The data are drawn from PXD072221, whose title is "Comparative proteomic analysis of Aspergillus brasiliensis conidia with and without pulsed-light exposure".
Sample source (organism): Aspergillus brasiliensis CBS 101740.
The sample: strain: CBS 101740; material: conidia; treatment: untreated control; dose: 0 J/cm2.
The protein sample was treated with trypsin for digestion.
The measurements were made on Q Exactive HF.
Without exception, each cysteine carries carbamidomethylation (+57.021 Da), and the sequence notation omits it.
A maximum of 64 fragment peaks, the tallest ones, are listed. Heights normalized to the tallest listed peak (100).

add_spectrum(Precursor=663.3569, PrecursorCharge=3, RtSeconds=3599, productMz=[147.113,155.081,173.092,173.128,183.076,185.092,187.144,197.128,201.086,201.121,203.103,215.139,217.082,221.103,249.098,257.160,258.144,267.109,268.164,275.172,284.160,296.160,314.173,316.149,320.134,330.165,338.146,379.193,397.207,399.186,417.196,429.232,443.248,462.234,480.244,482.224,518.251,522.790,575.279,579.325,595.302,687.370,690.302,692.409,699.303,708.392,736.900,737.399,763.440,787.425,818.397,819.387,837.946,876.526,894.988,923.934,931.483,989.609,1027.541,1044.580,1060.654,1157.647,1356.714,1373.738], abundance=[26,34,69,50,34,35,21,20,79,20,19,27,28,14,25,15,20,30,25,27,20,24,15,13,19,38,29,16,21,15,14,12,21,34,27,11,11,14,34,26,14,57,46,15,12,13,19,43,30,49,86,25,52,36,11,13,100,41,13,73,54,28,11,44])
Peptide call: EALTTVSEIILKDNGEQK
Probability: 99%
Other contenders: nothing close
Modifications: none
Elemental formula: C85H146N22O32
Explained intensity: 68%
Bond coverage: 13 of 17
From protein: Oleate hydratase (ASPBRDRAFT_133809, A0A1L9U9A2)
Protein's organism: Aspergillus brasiliensis
Neutral mass: 1987.049 Da
Order taken from the database: E1-A2, S7-E8, N14-E16
Matched peaks:
* 147.113 = y1
* 275.172 = y2
* 575.279 = y5
* 690.302 = y6
* 818.397 = y7
* 931.483 = y8
* 1044.580 = y9
* 522.790 = y9^2
* 1157.647 = y10
* 579.325 = y10^2
* 1373.738 = y12
* 687.370 = y12^2
* 736.900 = y13^2
* 787.425 = y14^2
* 837.946 = y15^2
* 201.086 = b2
* 314.173 = b3
* 257.160 = y2-H2O
* 258.144 = y2-NH3
* 1027.541 = y9-NH3
* 1356.714 = y12-NH3
* 183.076 = b2-H2O
* 296.160 = b3-H2O
* 397.207 = b4-H2O
* 173.092 = a2
* 173.128 = internal TV-CO
* 185.092 = internal TT-H2O
* 187.144 = internal LT-CO
* 197.128 = internal LT-H2O
* 201.121 = internal TV
* 203.103 = internal TT
* 215.139 = internal LT
* 217.082 = internal SE
* 316.149 = internal VSE
* 330.165 = internal SEI
* 417.196 = internal TVSE
* 429.232 = internal VSEI
* 443.248 = internal SEII